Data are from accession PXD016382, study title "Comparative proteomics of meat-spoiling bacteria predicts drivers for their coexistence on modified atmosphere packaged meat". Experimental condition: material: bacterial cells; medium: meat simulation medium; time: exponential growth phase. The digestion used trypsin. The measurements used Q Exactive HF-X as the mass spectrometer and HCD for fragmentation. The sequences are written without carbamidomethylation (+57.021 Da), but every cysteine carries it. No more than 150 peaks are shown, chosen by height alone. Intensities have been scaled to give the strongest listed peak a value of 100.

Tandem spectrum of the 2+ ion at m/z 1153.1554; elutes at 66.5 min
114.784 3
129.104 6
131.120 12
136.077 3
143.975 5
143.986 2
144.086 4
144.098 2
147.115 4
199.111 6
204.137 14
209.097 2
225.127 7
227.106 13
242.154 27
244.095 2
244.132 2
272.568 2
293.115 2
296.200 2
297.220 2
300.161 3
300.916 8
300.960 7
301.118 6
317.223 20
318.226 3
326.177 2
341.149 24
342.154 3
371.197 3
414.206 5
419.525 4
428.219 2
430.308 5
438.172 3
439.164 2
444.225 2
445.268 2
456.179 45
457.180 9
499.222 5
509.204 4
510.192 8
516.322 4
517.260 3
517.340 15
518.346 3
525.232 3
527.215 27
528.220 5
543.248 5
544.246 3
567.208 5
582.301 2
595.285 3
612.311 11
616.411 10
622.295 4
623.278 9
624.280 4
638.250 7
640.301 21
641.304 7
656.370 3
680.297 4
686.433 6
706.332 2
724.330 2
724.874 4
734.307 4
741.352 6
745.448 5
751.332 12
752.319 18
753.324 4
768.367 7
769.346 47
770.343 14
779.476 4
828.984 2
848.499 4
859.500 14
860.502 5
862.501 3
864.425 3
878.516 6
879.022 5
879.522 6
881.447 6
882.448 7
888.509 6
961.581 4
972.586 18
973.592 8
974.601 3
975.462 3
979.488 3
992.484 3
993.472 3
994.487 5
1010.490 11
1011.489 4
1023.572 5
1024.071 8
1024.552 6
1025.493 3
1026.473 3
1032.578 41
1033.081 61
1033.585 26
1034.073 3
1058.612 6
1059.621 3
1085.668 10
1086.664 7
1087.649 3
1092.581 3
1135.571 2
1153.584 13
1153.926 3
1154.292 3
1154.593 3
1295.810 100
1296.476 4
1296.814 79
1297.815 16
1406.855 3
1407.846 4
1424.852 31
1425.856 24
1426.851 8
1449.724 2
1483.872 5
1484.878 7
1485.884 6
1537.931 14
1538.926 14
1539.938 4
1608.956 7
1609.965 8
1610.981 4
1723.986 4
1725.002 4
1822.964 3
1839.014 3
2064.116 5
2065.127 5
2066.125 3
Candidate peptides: {"LQPENDALEPIILNEVSILGK": "99%"}
Molecular formula: C103H173N25O34
Precursor error: +16.7 ppm
Matched intensity: 66%
Backbone bonds with an ion: 15 of 20
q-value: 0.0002
Protein: LexA repressor (lexA, A0AAW9JRL2)
Identified fragments: 147.115 [y1], 204.137 [y2], 317.223 [y3], 430.308 [y4], 517.340 [y5], 616.411 [y6], 745.448 [y7], 859.500 [y8], 972.586 [y9], 1085.668 [y10], 1295.810 [y12], 1424.852 [y13], 1537.931 [y14], 862.501 [y16++], 1032.578 [y19++], 242.154 [b2], 582.301 [b5], 768.367 [b7], 881.447 [b8], 1010.490 [b9], 129.104 [y1-H2O], 1406.855 [y13-H2O], 1023.572 [y19-H2O++], 1024.071 [y19-NH3++], 225.127 [b2-NH3], 680.297 [b6-NH3], 751.332 [b7-NH3], 864.425 [b8-NH3], 992.484 [b9-H2O], 993.472 [b9-NH3], 199.111 [int PE-CO], 209.097 [int PE-H2O], 227.106 [int PE], 244.095 [int EN], 300.161 [int DAL], 301.118 [int NDA], 341.149 [int PEN], 414.206 [int NDAL], 456.179 [int PEND], 527.215 [int PENDA], 640.301 [int PENDAL], 318.226 [y3 13C], 342.154 [int PEN 13C], 457.180 [int PEND 13C], 518.346 [y5 13C], 528.220 [int PENDA 13C], 641.304 [int PENDAL 13C], 860.502 [y8 13C], 882.448 [b8 13C], 973.592 [y9 13C], 974.601 [y9 13C2], 1011.489 [b9 13C], 1033.081 [y19++ 13C], 1033.585 [y19++ 13C2], 1086.664 [y10 13C], 1296.814 [y12 13C], 1297.815 [y12 13C2], 1425.856 [y13 13C], 1426.851 [y13 13C2], 1538.926 [y14 13C], 1539.938 [y14 13C2]